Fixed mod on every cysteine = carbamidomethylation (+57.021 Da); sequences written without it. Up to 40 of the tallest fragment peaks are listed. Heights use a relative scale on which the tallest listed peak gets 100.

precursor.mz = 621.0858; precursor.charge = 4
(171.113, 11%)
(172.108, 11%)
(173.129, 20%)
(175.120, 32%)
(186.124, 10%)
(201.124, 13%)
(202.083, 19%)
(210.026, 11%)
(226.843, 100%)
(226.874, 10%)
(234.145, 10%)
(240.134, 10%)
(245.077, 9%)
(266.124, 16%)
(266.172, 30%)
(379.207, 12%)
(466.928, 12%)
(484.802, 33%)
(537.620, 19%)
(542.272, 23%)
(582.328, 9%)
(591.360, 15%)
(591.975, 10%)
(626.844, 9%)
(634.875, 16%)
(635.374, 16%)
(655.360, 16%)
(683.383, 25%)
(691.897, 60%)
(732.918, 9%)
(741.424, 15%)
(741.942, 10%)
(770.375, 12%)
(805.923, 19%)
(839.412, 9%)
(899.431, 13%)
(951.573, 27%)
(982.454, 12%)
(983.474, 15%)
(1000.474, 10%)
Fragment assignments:
y12^2: 691.897
y8^2: 484.802
y1: 175.120
y8-17: 951.573
y12-17^2: 683.383
b4: 542.272
int(TV-28): 173.129
int(NS): 202.083
b5: 655.360
b2: 266.124
y11^2 M+1: 635.374
y11^2: 634.875
y10^2: 591.360
y13^2: 741.424
b7: 899.431
int(TV): 201.124
b3: 379.207
b8-18: 982.454
b6: 770.375
b8: 1000.474
int(DE): 245.077
y13-17^2: 732.918
Putative peptide: HQLYIDETVNSNVPTNIRVLR [firm, 99%]
Modified residues: none
Calculated monoisotopic mass: 2480.3136 Da
Precursor error: +0.2 ppm
Intensity explained: 57%
Bond coverage: 12 of 20
Protein: Fibrinogen beta chain (FGB, F6PH38)
Residues: 183-203
Order not fixed by the main ion series: H1-Q2, N12-V13, P14-L20

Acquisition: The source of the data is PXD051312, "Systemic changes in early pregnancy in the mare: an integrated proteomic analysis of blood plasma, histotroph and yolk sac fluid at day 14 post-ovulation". Material from Equus caballus was analysed. Plasma lysed in Na2CO3 with inhibitors, sonicated, urea/thiourea denatured, reduced (DTT), alkylated (iodoacetamide), Lys-C/trypsin digested, lipids precipitated with formic acid, desalted; processed in batches of 12; LC-MS/MS on Orbitrap (Exactive Plus / Exploris 480). Sample conditions: health: non-pregnant; time: day 14 post-ovulation. Proteolysis was carried out with trypsin. Fragmentation used: HCD.